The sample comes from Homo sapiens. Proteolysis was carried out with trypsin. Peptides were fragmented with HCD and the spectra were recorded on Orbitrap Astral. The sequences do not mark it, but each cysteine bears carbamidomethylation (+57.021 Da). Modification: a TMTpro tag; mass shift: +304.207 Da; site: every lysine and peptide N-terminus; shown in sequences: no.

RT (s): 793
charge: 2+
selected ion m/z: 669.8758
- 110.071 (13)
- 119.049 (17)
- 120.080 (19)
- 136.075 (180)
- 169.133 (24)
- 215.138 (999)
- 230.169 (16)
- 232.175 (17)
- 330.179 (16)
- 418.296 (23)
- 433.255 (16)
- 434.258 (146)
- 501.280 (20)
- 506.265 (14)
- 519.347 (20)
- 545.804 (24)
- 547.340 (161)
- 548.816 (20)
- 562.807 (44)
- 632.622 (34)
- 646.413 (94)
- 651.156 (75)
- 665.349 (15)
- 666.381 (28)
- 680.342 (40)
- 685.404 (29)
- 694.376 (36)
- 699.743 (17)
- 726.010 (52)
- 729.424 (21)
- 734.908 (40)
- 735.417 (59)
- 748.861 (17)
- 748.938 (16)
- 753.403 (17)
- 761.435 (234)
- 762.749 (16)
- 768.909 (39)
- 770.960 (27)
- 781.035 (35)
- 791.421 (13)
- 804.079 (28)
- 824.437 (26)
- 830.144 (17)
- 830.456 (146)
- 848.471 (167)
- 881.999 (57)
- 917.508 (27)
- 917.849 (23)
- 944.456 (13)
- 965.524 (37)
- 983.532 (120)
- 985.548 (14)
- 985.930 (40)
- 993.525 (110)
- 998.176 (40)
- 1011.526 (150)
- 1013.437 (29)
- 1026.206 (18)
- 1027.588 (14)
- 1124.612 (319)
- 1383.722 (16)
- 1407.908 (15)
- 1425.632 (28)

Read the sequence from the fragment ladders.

Precursor m/z = 669.8758, charge = 2+, neutral mass = 1337.737 Da.

Stepping through the b ions from the N-terminus, beginning from a proton (1.007):
b1 434.258: +433.251 = E with the terminal +304.21
b2 547.340: +113.082 = L/I
b3 646.413: +99.073 = V
b4 761.435: +115.022 = D
b5 848.471: +87.036 = S
b6 1011.526: +163.055 = Y
b7 1124.612: +113.086 = L/I
The whole peptide (MH+ - H2O) lies 196.12 above the last b ion, matching possibly P + V (order not shown)

So far the sequence reads ELVDSYL<196.12>, with masses in place of the unread parts. Any L could be I.

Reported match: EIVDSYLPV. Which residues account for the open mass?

196.12 Da is PV, whose residues add up to 196.121.
Its calculated mass is 1337.740 Da, and the precursor gives 1337.737.

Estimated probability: 0.99
Annotated peaks: 215.138 (y2) | 434.258 (b1) | 547.340 (b2) | 646.413 (b3) | 761.435 (b4) | 848.471 (b5) | 1011.526 (b6) | 1124.612 (b7) | 830.456 (b5-H2O) | 993.525 (b6-H2O) | 519.347 (a2) | 983.532 (a6) | 136.075 (Imm-Y)